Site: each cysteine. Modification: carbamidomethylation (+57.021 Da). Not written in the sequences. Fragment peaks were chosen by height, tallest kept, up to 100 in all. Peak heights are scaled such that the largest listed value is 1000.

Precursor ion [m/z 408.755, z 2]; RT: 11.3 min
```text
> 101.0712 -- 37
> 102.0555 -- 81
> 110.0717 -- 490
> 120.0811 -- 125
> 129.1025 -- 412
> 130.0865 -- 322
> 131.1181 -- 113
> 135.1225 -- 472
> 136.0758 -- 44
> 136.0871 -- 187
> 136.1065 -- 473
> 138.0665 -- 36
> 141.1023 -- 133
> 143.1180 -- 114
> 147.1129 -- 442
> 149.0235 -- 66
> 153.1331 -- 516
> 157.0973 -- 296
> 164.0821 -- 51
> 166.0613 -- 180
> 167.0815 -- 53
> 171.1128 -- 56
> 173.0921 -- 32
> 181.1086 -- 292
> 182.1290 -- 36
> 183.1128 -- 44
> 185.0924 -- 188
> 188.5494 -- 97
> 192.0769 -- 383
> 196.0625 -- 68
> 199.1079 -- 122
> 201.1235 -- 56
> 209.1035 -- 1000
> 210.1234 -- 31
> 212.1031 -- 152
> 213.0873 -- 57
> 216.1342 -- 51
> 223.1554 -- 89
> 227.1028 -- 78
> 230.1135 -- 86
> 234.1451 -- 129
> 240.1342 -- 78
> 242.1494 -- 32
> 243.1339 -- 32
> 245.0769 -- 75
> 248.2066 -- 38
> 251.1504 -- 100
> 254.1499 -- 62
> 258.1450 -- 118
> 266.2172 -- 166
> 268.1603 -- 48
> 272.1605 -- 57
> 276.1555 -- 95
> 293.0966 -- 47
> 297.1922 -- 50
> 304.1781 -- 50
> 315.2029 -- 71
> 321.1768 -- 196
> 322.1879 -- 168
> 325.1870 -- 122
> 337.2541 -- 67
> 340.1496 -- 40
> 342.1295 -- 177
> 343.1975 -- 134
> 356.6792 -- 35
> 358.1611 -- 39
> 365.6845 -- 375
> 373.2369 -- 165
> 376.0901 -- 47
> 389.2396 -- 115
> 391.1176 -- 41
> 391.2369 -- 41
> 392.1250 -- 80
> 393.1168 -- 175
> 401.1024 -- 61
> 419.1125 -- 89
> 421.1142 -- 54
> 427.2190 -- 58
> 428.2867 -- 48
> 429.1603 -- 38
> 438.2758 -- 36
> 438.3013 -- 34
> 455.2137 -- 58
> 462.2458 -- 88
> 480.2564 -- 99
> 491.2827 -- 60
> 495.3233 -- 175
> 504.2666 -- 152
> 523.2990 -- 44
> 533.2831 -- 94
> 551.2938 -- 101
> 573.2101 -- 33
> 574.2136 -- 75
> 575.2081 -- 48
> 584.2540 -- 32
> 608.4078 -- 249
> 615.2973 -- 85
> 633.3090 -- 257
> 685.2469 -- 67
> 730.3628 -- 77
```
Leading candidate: AHLGTALK(+6) (99%)
PTMs: a heavy SILAC label on K8; Share of listed intensity explained: 40%; Protein: Small ribosomal subunit protein uS12 (Rps23, P62267); Location: 30-37; Observed mass: 815.495 Da; Residues whose order the peaks leave open: none
Fragment annotation: 153.1331: y1, 266.2172: y2, 337.2541: y3, 438.3013: y4, 495.3233: y5, 608.4078: y6, 373.2369: y7^2, 209.1035: b2, 322.1879: b3, 480.2564: b5, 551.2938: b6, 135.1225: y1-18, 136.1065: y1-17, 248.2066: y2-18, 304.1781: b3-18, 462.2458: b5-18, 533.2831: b6-18, 181.1086: a2, 523.2990: a6, 212.1031: internal GTA-18, 230.1135: internal GTA, 254.1499: internal LGT-18, 272.1605: internal LGT, 343.1975: internal LGTA, 110.0717: H immonium

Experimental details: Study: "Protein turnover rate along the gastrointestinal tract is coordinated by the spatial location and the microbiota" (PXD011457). This sample is of Mus musculus origin. Sample details: treatment: germ-free. The sample was digested using trypsin. Fragmentation type: HCD.